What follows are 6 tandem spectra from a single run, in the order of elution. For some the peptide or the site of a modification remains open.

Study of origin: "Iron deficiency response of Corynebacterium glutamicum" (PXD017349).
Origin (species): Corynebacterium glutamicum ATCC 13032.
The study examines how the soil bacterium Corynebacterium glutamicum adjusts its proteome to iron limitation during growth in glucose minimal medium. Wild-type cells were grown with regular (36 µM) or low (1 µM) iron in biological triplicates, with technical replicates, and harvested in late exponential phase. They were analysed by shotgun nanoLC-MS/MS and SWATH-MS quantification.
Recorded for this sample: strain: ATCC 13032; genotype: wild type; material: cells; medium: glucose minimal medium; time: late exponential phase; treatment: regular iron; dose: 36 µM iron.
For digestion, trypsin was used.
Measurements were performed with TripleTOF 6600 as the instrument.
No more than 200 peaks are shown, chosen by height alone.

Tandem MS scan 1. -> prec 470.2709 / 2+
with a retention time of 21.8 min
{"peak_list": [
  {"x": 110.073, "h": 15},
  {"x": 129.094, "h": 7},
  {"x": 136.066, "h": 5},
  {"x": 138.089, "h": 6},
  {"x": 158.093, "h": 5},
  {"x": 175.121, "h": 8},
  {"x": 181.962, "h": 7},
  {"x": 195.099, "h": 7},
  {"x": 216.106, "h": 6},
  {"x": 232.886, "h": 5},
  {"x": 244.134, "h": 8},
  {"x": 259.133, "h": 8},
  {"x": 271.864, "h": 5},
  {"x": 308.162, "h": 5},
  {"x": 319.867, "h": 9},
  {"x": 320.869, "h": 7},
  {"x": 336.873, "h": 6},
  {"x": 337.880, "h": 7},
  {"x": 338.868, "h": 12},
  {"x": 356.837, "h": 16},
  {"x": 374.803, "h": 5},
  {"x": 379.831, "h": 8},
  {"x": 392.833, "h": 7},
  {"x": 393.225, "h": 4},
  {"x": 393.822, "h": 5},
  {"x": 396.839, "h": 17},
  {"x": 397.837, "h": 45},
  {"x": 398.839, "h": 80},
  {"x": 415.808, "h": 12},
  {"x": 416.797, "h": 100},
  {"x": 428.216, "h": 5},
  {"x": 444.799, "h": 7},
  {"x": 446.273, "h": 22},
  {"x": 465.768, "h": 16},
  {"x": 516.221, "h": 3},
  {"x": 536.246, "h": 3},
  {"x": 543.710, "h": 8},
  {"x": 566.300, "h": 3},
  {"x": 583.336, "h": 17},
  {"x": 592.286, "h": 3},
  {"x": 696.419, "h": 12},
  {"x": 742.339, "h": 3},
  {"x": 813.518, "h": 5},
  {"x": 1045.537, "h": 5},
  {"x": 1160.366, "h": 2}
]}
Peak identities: immonium H 110.073, y1-17 158.093, y1 175.121, b3 244.134, y4 446.273, y5-17 566.300, y5 583.336, y6 696.419
Putative peptide: SGVIHGLTR
Confidence: 99%

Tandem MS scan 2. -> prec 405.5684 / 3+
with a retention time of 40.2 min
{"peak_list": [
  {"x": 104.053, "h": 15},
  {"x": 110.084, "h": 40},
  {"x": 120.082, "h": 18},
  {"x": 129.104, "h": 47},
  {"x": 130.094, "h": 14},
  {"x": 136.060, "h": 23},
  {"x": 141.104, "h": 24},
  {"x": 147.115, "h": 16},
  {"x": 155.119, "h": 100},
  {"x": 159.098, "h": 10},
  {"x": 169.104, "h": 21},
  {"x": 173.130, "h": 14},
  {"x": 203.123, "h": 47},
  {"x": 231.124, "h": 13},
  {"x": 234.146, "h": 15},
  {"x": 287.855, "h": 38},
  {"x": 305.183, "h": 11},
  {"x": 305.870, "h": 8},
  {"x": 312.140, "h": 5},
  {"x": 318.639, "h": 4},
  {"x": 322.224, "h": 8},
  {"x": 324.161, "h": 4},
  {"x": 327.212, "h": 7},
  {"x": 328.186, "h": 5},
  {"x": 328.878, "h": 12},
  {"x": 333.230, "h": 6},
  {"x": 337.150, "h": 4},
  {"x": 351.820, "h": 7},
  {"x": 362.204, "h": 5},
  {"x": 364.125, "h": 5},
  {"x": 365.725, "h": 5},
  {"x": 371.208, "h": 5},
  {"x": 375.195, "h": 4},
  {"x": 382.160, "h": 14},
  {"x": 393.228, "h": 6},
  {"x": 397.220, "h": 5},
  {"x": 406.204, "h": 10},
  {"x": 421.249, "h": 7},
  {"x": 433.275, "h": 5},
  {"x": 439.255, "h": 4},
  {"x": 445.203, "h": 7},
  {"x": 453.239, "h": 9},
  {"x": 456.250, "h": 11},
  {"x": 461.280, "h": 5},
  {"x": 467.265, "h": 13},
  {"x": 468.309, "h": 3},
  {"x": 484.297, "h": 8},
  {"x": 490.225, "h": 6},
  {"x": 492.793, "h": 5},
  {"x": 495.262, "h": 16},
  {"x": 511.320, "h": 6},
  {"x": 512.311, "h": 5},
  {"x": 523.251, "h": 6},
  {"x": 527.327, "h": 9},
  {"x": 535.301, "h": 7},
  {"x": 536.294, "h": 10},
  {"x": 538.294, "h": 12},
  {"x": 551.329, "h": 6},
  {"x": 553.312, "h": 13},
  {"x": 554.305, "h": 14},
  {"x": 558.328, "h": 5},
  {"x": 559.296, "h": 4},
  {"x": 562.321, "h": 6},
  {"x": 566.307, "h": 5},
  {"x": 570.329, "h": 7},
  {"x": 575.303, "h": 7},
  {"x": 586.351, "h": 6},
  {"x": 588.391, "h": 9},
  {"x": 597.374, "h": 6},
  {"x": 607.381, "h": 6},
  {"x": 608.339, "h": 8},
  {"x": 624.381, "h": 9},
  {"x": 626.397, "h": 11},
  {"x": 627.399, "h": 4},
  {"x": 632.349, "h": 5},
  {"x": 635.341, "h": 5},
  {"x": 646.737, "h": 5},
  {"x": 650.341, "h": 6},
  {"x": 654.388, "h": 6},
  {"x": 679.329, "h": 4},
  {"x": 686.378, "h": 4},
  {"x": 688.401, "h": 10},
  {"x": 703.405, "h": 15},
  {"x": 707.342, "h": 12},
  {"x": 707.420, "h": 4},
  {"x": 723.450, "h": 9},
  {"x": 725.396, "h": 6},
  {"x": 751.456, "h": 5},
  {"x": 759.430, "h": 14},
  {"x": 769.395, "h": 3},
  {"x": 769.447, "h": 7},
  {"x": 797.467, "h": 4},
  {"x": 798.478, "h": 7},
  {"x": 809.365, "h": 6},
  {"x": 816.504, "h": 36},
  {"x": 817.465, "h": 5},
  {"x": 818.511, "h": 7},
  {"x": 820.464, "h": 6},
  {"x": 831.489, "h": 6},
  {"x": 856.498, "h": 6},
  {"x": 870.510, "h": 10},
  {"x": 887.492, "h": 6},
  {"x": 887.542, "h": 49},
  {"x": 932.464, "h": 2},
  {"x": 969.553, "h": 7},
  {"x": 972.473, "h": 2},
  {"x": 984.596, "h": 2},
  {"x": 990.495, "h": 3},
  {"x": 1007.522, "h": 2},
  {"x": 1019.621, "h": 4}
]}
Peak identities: immonium M 104.053, y1-18 129.104, y1 147.115, a2 203.123, y2 234.146, int(DRV) 371.208, int(IDRV) 484.297, int(PAIDR) 553.312, y10^2+ 558.328, y5 588.391, y7 816.504, y8-17 870.510, y8 887.542, y9 984.596
Putative peptide: VMPAIDRVVSK
Confidence: 99%

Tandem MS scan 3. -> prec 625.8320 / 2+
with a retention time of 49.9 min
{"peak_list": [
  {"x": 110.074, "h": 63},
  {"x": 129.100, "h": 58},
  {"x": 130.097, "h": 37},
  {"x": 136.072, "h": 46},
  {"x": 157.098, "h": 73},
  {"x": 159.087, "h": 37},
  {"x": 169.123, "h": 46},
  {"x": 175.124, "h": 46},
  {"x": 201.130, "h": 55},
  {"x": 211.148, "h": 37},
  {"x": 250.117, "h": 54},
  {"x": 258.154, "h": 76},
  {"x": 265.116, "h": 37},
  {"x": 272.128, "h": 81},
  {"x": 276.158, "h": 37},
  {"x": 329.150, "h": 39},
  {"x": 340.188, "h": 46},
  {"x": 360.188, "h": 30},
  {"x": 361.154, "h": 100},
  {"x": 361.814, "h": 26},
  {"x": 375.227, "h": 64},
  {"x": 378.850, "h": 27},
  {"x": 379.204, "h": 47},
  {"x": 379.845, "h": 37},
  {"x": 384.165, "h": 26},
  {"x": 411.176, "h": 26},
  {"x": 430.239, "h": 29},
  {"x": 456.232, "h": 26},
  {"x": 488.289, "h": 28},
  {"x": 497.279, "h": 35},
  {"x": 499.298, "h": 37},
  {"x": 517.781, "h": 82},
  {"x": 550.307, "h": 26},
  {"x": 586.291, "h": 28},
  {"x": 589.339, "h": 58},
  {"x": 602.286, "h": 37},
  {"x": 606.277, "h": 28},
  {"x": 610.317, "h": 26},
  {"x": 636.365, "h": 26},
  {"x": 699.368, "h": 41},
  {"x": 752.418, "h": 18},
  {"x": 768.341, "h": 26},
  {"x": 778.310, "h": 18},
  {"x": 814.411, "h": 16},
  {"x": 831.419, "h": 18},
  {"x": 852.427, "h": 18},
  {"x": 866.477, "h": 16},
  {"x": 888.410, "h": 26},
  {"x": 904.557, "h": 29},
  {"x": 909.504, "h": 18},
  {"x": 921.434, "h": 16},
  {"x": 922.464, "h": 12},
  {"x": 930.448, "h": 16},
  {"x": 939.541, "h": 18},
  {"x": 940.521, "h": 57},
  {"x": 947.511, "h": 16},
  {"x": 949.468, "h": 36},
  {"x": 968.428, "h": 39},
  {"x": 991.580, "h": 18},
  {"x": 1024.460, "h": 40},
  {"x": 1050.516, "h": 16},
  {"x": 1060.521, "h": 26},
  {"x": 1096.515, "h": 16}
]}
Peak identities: a2 129.100, b2 157.098, b3 272.128, y2 276.158, y3 375.227, y6 752.418, y7 866.477
Putative peptide: VGDLNYTIVEK
Confidence: 99%

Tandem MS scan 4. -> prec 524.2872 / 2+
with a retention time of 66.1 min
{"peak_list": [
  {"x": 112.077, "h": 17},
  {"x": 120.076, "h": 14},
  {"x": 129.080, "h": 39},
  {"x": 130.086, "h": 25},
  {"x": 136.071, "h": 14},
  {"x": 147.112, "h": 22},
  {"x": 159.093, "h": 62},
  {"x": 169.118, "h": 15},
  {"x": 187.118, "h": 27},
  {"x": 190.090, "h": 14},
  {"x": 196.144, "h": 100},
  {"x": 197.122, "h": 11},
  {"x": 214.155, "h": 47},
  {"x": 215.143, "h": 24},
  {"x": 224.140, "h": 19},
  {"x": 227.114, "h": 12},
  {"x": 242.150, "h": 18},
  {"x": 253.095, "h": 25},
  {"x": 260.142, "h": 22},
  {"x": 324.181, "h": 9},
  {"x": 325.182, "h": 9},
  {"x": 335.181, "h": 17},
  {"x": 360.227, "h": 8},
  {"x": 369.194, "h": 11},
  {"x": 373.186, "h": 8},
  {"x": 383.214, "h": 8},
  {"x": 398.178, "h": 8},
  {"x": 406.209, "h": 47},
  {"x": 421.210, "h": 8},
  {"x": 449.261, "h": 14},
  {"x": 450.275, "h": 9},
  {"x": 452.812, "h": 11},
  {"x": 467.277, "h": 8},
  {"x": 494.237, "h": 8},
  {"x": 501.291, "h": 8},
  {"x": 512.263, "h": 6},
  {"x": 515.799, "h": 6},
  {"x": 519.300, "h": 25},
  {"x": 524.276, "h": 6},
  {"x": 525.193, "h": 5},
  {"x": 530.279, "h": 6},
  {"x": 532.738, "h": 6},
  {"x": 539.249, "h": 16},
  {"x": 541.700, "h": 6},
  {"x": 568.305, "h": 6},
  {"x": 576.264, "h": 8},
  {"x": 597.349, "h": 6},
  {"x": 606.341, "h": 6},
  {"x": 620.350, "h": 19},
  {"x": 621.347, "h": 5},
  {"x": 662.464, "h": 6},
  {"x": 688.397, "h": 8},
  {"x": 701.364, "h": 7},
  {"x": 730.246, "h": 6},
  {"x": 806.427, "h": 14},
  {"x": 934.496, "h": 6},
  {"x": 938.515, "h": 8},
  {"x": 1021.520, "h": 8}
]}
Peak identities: y1-17 130.086, y1 147.112, immonium W 159.093, a2 214.155, b2-18 224.140, b2 242.150, y2-18 260.142, y3 335.181, y4 406.209, b4-17 512.263, y5 519.300, y6 620.350, y7 806.427
Putative peptide: QIWTLAGMK
Confidence: 99%

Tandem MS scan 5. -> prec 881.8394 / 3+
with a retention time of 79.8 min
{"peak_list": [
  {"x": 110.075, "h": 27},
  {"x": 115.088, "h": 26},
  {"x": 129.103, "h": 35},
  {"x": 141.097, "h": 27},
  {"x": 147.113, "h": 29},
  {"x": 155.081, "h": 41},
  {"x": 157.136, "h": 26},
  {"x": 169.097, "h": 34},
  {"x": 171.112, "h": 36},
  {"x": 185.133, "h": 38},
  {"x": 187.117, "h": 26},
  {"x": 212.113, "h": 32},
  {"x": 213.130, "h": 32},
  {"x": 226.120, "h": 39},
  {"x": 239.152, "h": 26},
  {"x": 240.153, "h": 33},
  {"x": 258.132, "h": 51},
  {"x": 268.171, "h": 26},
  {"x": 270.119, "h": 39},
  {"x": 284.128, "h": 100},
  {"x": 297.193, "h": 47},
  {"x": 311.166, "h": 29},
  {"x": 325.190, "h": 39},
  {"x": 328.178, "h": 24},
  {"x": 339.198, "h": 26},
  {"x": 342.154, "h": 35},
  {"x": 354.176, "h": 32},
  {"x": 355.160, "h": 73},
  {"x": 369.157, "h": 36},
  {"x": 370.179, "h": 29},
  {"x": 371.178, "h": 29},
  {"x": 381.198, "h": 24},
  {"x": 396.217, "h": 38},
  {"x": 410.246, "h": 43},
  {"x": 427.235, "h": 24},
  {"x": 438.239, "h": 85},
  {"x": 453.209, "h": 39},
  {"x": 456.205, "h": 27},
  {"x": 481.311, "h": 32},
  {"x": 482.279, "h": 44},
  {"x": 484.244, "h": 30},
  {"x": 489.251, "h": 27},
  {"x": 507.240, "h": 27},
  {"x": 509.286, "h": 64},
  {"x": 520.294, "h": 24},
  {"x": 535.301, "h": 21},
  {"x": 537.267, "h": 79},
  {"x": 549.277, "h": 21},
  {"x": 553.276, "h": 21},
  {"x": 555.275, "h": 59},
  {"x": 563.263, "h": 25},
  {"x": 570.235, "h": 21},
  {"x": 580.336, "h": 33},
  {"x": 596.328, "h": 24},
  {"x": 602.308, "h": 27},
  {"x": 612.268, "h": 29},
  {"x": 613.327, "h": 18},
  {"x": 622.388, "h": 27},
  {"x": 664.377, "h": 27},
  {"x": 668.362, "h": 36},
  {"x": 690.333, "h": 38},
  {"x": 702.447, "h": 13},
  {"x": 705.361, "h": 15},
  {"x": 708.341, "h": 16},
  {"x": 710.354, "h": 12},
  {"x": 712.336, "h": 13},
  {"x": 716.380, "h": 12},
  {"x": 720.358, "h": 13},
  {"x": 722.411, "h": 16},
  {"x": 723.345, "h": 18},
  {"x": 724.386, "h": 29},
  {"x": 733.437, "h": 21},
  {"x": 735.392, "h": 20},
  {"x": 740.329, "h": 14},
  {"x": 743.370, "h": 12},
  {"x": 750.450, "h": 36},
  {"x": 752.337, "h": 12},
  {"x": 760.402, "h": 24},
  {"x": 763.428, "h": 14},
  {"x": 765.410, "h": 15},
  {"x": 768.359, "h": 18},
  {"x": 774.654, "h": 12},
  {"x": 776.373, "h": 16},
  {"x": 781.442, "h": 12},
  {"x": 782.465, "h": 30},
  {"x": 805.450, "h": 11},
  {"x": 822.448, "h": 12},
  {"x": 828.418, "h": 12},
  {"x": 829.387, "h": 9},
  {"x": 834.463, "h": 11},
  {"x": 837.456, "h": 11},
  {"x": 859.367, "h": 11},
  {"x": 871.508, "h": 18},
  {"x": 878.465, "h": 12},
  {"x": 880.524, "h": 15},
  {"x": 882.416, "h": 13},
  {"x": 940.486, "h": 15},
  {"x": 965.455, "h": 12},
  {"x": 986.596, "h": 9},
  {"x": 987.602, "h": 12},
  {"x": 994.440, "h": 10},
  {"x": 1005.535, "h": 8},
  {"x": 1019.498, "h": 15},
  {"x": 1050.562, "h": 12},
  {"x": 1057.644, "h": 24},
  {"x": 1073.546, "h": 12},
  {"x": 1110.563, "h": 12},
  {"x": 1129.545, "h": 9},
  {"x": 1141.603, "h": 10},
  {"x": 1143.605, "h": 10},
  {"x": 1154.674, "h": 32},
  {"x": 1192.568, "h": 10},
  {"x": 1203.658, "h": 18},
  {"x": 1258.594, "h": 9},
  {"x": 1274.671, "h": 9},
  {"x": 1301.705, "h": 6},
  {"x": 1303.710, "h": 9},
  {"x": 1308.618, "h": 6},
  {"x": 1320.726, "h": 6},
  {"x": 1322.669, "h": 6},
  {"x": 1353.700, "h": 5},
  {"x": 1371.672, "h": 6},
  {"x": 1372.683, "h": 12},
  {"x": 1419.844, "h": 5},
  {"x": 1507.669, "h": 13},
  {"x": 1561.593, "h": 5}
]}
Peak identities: y1-18 129.103, y1 147.113, b2 171.112, b3 268.171, a4 297.193, b4 325.190, b7 622.388, b8-17 733.437, b8 750.450, y9 986.596, y10 1057.644, y11 1154.674, b13-17 1203.658, b14-18 1301.705
Putative peptide: LGPGIAIQPTGNTVVAPADATVILVQK
Confidence: 90%

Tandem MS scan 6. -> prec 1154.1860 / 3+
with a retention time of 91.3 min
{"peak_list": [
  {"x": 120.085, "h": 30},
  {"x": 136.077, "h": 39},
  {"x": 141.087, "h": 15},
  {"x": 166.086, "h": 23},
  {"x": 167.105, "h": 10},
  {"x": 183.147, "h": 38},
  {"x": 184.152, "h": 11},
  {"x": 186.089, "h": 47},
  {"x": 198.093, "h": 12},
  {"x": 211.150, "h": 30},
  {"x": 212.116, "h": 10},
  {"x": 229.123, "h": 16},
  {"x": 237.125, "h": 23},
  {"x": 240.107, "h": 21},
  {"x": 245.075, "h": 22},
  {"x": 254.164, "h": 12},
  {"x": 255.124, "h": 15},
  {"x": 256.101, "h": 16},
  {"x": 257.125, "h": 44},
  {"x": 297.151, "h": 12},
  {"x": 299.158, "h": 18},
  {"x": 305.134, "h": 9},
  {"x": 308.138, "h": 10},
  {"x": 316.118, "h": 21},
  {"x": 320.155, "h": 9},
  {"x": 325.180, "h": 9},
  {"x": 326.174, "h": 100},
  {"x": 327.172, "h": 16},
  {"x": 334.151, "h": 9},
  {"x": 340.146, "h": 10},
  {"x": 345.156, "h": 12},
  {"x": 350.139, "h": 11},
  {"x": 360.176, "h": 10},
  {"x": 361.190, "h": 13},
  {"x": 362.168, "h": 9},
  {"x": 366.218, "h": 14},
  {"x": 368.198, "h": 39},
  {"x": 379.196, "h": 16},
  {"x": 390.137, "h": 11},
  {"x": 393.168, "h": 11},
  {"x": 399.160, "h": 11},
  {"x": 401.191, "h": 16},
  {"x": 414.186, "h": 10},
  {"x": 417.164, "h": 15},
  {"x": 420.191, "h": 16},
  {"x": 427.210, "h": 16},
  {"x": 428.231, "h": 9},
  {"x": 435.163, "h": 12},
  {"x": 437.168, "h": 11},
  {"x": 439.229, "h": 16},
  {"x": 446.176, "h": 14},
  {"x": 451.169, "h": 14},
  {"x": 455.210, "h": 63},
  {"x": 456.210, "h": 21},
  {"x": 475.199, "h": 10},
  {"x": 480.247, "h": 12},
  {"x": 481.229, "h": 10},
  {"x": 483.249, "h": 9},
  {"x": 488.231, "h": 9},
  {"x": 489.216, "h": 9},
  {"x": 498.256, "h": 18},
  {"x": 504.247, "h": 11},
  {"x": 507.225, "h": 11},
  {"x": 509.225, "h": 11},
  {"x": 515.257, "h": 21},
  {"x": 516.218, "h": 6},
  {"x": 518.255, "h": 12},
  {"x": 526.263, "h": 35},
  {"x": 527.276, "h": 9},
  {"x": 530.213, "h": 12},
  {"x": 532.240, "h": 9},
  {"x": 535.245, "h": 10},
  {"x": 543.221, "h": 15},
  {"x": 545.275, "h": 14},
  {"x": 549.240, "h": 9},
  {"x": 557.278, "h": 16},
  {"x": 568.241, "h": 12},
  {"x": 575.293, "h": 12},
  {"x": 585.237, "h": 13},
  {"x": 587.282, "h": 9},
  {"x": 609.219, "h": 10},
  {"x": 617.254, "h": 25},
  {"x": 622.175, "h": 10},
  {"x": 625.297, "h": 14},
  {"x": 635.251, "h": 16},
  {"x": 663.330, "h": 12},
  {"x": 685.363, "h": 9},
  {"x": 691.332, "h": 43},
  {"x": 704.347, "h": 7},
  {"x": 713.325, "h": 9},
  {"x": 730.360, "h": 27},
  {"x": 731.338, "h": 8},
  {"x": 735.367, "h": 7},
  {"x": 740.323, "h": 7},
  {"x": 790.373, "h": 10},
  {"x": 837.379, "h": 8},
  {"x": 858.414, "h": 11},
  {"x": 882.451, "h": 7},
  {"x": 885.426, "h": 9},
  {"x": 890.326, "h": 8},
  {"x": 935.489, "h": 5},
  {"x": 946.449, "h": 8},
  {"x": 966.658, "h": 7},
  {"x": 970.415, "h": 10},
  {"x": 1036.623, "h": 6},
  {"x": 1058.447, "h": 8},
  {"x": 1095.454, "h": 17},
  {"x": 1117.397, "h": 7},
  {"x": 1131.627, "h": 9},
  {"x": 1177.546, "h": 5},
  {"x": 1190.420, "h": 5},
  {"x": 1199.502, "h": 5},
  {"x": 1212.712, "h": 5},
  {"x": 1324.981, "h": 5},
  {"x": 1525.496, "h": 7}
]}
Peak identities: immonium F 120.085, immonium Y 136.077, y1 166.086, b2 186.089, y2 237.125, b3 257.125, b4 420.191, b5-18 489.216, b5 507.225, y6 691.332
Putative peptide: NAAYSIPTYGESIYGDDGFGEFTGASVPLDEAF
Confidence: 60%